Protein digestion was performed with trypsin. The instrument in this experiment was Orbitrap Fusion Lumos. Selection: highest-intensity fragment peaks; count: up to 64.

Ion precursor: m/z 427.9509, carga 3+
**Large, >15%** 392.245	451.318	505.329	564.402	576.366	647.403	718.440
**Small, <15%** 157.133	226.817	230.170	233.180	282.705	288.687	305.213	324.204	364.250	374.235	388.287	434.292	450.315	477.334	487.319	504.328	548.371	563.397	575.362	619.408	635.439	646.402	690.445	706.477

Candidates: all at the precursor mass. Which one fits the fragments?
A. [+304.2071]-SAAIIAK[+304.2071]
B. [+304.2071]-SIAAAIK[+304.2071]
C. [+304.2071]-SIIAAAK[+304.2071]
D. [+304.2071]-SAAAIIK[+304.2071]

Answer: B

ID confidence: very strong
Fragment matches:
282.71  y2²⁺
305.21  cleaved tag
364.25  a1
392.25  b1
434.29  y1-NH3
451.32  y1
477.33  a2
487.32  b2-H2O
505.33  b2
548.37  a3
564.40  y2
576.37  b3
619.41  a4
635.44  y3
647.40  b4
690.45  a5
706.48  y4
718.44  b5